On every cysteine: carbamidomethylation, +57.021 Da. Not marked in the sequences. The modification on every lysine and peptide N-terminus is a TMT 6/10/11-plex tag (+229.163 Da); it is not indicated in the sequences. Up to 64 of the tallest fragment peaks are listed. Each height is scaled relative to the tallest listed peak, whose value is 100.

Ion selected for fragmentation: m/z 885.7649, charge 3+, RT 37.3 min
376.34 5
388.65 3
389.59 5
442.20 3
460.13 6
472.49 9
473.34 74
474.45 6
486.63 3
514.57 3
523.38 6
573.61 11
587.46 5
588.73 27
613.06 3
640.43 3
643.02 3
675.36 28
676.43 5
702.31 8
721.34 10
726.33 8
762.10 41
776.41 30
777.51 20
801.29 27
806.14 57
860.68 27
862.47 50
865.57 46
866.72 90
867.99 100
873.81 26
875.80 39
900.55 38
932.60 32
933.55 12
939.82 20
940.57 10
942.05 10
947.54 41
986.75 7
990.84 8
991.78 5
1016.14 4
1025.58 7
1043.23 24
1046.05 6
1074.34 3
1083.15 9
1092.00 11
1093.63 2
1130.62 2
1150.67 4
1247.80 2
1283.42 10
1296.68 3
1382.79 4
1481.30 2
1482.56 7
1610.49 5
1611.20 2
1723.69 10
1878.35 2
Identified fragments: y_1 +K at 376.34; y_2 +P at 473.34; y_4 +SD at 675.36; y_6 +LS at 875.80; y_7 +G at 932.60; y_8(2+) +I at 523.38; y_10(2+) +GA at 587.46; b_4 at 702.31; b_6 +VV at 900.55; b_10 at 1296.68; b_12 +GE at 1482.56; b_14(2+) +GA at 806.14; b_15 +I at 1723.69; b_15(2+) at 862.47; b_17(2+) +GL at 947.54; b_18(2+) +S at 990.84; y_11-H2O(2+) at 643.02; b_13-H3PO4(2+) at 721.34; b_18-H3PO4(2+) at 942.05; b_19-H2O(2+) at 1025.58; b_20-H3PO4(2+) at 1043.23; b_5 or y_15-H3PO4(2+) at 801.29; y_4 isotope at 676.43; y_7 isotope at 933.55
Best match: EDVEVVGGS[+79.9663]DGEGAIGLSSDPK (99%)
Molecular formula: C103[13C]8H182N25[15N]2O45P; Calculated mass: 2654.2730 Da; Error: -0.0 ppm; Cleavages seen: 11 of 21; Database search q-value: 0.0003; Taxon: Homo sapiens; Observed mass: 2654.273 Da

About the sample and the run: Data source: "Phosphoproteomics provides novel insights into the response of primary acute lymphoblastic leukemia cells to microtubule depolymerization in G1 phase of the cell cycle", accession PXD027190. The sample was prepared from Homo sapiens. Sample details: strain: ALL-5 primary acute lymphoblastic leukemia cells; material: cells (G1 phase, elutriated); health: acute lymphoblastic leukemia; medium: Iscove's Modified Dulbecco's Medium with supplements; extract: phosphopeptide enriched (TiO2 and Fe-NTA). The protein sample was treated with trypsin for digestion. The experiment used Orbitrap Fusion Lumos as its mass spectrometer. Fragment m/z values are accurate only to about 0.5.